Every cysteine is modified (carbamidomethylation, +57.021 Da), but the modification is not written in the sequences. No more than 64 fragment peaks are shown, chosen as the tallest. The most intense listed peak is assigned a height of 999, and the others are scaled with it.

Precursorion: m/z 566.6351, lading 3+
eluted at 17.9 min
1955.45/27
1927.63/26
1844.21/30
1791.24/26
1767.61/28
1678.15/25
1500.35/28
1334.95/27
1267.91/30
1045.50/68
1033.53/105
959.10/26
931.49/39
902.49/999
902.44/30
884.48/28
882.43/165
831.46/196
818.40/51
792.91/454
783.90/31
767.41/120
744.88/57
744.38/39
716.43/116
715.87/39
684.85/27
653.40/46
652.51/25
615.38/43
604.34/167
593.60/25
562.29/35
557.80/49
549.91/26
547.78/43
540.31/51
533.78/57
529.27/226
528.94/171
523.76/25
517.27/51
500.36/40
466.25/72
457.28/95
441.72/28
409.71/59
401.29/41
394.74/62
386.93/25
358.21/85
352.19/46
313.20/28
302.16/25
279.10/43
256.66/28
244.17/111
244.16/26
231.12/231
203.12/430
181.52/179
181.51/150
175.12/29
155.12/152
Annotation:
- 244.17: y2
- 358.21: y3
- 457.28: y4
- 604.34: y5
- 767.41: y6
- 882.43: y7
- 441.72: y7^2+
- 1045.50: y8
- 715.87: y12^2+
- 744.38: y13^2+
- 792.91: y14^2+
- 528.94: y14^3+
- 653.40: b7
- 931.49: b9
- 466.25: b9^2+
- 547.78: b10^2+
- 783.90: y14-H2O^2+
- 540.31: internal PGKGTV
- 529.27: y14^3+ isotope
- 744.88: y13^2+ isotope
Peptide matches:
#1 IPGKGTVYDYFVNPK (99%)
Modifications: none
Formula: C81H120N18O22
Theoretical neutral mass: 1696.8825 Da
Cleavages seen: 10 of 14
Observed mass: 1696.883 Da
Order not shown by the fragments: K4-V7, P14-K15

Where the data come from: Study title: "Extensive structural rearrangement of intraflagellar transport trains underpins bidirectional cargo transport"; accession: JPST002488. Sample from Chlamydomonas reinhardtii. Recorded for this sample: strain: CC-4422 (dhc1b-3, mt+); genotype: dhc1b-3 temperature-sensitive dynein-2 heavy chain mutant; material: cilia; treatment: 34 °C for 10 hours, in situ DSSO cross-linking; medium: Tris-acetate-phosphate (TAP); extract: DSSO cross-linked peptides, size exclusion chromatography fraction; fraction: SEC A3. Digestion protease: trypsin. The instrument was Orbitrap Eclipse.